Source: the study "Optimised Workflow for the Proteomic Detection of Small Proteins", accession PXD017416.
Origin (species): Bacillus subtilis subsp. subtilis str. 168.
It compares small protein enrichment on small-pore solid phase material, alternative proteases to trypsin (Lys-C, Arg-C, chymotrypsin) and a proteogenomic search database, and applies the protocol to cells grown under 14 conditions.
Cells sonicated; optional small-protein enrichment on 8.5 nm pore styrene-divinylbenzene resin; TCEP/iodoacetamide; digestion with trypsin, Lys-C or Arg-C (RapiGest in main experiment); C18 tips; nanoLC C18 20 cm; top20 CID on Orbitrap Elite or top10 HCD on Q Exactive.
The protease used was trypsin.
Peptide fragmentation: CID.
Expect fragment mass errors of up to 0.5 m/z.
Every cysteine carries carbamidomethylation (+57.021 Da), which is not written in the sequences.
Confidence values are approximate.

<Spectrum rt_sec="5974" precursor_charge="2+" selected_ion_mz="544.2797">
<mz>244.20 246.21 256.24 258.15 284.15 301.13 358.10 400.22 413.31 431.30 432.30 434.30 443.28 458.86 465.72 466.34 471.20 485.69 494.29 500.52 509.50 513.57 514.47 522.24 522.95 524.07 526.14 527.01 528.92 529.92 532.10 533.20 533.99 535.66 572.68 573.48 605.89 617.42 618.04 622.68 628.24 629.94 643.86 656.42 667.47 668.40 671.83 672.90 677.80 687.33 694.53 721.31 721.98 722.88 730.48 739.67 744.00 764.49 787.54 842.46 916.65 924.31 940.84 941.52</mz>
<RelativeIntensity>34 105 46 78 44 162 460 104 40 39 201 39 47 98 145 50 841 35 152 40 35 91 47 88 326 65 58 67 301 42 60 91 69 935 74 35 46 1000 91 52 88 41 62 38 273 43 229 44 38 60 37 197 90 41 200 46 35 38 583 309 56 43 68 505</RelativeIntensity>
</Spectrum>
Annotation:
246.21: y2
432.30: y3
617.42: y5
730.48: y6
787.54: y7
916.65: y8
458.86: y8++
494.29: y9++
301.13: b3
358.10: b4
471.20: b5
656.42: b7
842.46: b8
941.52: b9
443.28: a5
535.66: precursor-H2O++
Leading candidate: [+43.0058]-GAEGLANWVK (highly likely)
PTMs: carbamylation on the N-terminus; Formula: C48H74N14O15; Precursor mass error: -0.9 ppm; Share of listed intensity explained: 60%; Organism: Bacillus subtilis; Neutral mass: 1086.545 Da